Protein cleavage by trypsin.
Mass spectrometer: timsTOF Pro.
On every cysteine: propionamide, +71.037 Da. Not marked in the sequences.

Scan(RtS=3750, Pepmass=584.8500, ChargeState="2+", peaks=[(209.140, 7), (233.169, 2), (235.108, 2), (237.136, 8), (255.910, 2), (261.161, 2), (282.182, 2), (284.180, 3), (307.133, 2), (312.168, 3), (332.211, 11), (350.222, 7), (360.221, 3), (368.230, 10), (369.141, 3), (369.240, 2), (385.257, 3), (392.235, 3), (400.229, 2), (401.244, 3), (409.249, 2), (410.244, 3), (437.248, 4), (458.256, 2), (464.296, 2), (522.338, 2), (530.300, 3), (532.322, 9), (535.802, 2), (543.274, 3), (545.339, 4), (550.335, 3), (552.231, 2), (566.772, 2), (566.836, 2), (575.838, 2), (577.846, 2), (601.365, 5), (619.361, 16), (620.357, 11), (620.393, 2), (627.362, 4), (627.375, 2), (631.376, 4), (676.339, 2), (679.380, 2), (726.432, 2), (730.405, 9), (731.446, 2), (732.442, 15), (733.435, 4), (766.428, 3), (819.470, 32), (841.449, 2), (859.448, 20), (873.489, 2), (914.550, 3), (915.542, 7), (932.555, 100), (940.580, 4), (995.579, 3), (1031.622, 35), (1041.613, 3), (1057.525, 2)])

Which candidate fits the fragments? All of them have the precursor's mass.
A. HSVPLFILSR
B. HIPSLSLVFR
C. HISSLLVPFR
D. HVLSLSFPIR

HVLSLSFPIR, choice D. b and y ions matched: 1 for A, 1 for B, 1 for C and 12 for D.

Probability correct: 0.99
Annotation: 932.555: y8+, 1031.622: y9+, 819.470: y7+, 619.361: y5+, 732.442: y6+, 332.211: b3-H2O+, 368.230: y3-NH3+, 532.322: y4+, 237.136: b2+, 350.222: b3+, 915.542: y8-NH3+, 209.140: a2+, 437.248: b4+, 385.257: y3+, 410.244: y7++, 914.550: y8-H2O+, 766.428: b7-H2O+, 550.335: b5+, 575.838: prec-H2O++, 235.108: int SF, 522.338: a5+